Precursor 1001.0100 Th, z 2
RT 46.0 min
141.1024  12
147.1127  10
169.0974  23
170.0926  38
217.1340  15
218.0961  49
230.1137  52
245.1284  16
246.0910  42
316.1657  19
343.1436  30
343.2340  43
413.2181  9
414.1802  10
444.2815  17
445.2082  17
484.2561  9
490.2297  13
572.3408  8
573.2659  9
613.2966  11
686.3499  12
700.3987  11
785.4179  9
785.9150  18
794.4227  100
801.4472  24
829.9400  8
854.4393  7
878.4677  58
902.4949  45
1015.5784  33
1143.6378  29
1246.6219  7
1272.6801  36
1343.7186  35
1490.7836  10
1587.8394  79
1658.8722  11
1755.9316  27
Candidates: {"NMPAPFAEQLTTQQTPVK": 0.99}
Formula: C88H141N23O28S
Calculated monoisotopic mass: 2000.0037 Da
Precursor mass error: +0.9 ppm
Share of listed intensity explained: 94%
Bond coverage: 15 of 17
From protein: Rubisco operon transcriptional regulator (rbcR, P73862)
Residues: 296-313
Fragment ions:
- y14++, 794.4227
- y14, 1587.8394
- y16++, 878.4677
- internal TQ, 230.1137
- a2, 218.0961
- y8, 902.4949
- y3, 343.2340
- b2, 246.0910
- y11, 1272.6801
- y12, 1343.7186
- y9, 1015.5784
- b3, 343.1436
- y10, 1143.6378
- y16, 1755.9316
- y7, 801.4472
- internal PA, 169.0974
- internal APF, 316.1657
- y14-NH3++, 785.9150
- y4, 444.2815
- internal PFAE, 445.2082
- internal PF, 245.1284
- internal PF-CO, 217.1340
- internal PFAEQL, 686.3499
- internal PA-CO, 141.1024
- y6, 700.3987
- y15, 1658.8722
- internal PAPFAE, 613.2966
- y13, 1490.7836
- b4, 414.1802
- y1, 147.1127
- internal PAPF, 413.2181
- internal PFAEQ, 573.2659
- internal PAPFA, 484.2561
- y14-H2O++, 785.4179
- y5, 572.3408
- y15++, 829.9400

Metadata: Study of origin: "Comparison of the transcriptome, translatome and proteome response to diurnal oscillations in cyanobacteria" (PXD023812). Species: Synechocystis sp. PCC 6803 substr. GT-I. The study asks why oscillating transcription under day-night cycles does not translate into oscillating protein levels in cyanobacteria. Synechocystis sp. PCC 6803 was grown in a turbidostat photobioreactor under an artificial sinusoidal day-night light regime and sampled at five diurnal time points in duplicate. The runs are the shotgun proteomics layer of a transcriptome, translatome and proteome comparison. Sample details: strain: PCC 6803 substrain GT-I; material: cells; medium: BG-11; setting: turbidostat photobioreactor, artificial day-night light regime, 7% CO2. Digestion was done with trypsin. The instrument was Q Exactive HF, and the fragmentation method was HCD.